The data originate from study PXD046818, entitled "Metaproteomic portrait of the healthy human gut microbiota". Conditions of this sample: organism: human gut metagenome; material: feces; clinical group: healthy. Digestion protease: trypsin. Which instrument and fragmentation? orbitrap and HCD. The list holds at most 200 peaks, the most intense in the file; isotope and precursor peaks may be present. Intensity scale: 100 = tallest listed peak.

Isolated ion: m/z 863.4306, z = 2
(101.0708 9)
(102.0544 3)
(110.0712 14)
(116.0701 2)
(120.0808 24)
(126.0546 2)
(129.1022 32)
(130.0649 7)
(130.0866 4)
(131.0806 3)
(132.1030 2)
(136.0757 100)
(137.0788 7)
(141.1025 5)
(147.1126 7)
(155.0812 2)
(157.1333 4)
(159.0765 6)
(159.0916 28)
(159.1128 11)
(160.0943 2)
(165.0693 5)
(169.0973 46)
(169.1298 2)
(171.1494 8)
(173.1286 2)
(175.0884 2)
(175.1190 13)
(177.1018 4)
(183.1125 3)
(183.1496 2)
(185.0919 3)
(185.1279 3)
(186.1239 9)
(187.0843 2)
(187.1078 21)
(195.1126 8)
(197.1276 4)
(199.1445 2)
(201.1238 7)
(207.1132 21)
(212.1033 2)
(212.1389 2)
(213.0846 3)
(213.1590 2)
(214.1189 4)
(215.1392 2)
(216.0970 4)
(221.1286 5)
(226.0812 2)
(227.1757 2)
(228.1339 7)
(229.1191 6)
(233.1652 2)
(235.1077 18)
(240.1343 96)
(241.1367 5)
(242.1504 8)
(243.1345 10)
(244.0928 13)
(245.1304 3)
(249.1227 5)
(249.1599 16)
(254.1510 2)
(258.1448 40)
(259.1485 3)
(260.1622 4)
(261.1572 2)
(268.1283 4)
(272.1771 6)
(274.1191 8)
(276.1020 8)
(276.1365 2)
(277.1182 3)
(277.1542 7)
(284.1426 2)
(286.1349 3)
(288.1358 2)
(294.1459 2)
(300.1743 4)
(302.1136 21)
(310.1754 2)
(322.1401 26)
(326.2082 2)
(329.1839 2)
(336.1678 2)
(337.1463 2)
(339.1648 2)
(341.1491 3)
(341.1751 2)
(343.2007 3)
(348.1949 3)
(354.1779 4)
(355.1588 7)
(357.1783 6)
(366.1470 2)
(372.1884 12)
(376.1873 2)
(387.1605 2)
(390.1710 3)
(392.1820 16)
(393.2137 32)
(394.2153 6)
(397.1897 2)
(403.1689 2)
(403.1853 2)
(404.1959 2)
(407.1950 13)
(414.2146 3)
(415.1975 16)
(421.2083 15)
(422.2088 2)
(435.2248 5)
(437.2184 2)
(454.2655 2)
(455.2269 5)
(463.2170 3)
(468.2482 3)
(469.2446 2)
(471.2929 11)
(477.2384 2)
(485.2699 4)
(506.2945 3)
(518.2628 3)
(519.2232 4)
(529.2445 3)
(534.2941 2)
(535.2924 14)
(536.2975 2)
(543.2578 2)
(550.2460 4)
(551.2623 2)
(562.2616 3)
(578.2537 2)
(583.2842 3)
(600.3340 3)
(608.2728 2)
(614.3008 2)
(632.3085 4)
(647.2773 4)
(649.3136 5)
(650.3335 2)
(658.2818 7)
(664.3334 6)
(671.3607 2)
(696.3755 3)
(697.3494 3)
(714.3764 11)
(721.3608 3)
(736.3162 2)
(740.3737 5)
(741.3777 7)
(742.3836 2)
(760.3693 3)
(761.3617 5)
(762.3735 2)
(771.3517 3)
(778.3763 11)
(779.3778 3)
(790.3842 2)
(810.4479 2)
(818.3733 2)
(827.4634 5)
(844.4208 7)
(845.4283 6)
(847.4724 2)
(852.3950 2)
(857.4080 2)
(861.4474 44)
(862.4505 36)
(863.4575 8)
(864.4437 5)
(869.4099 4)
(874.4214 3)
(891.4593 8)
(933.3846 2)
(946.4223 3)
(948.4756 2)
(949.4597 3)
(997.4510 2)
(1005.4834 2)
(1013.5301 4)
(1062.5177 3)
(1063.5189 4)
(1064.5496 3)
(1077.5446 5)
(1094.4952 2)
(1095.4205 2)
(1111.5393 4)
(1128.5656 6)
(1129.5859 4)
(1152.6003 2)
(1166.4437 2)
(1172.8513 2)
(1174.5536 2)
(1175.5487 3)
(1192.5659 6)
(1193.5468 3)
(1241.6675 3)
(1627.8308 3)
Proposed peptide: VSAYIDWINEKM[Oxidation]QL
Estimated probability: 0.99
Chemical formula: C78H120N18O24S; Calculated mass: 1724.8444 Da; Bond coverage: 12 of 13; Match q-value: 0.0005; Observed mass: 1724.847 Da
Matched peaks:
  101.0708 imm. Q
  102.0544 imm. E
  131.0806 internal SA-CO
  132.1030 y1
  136.0757 imm. Y
  137.0788 imm. Y M+1
  159.0765 internal SA
  159.0916 imm. W
  159.1128 a2
  160.0943 imm. W M+1
  169.0973 b2-H2O
  187.1078 b2
  201.1238 internal ID-CO
  207.1132 internal AY-CO
  216.0970 internal NE-CO
  226.0812 internal NE-H2O
  228.1339 internal IN
  229.1191 internal ID
  235.1077 internal AY
  240.1343 b3-H2O
  241.1367 b3-H2O M+1
  242.1504 y2-H2O
  243.1345 y2-NH3
  244.0928 internal NE
  249.1599 internal YI-CO
  258.1448 b3
  259.1485 b3 M+1
  260.1622 y2
  274.1191 internal DW-CO
  276.1020 internal M[Oxidation]Q
  276.1365 internal KM[Oxidation]
  277.1542 internal YI
  302.1136 internal DW
  322.1401 internal SAY
  339.1648 internal INE-H2O
  354.1779 internal NEK-H2O
  357.1783 internal INE
  372.1884 internal NEK
  390.1710 y3-NH3
  392.1820 internal YID
  393.2137 a4
  394.2153 a4 M+1
  404.1959 internal KM[Oxidation]Q
  407.1950 y3
  414.2146 internal WIN
  415.1975 internal IDW
  421.2083 b4
  422.2088 b4 M+1
  435.2248 internal SAYI
  463.2170 internal AYID
  471.2929 y4-CH4SO
  485.2699 internal INEK
  506.2945 a5
  518.2628 y4-NH3
  519.2232 internal NEKM[Oxidation]
  529.2445 internal DWIN
  534.2941 b5
  535.2924 y4
  536.2975 y4 M+1
  543.2578 internal WINE
  600.3340 y5-CH4SO
  649.3136 b6
  664.3334 y5
  714.3764 y6-CH4SO
  760.3693 y6-H2O
  778.3763 y6
  779.3778 y6 M+1
  827.4634 y7-CH4SO
  891.4593 y7
  948.4756 b8
  1062.5177 b9
  1077.5446 y8
  1128.5656 y9-CH4SO
  1175.5487 y9-NH3
  1192.5659 y9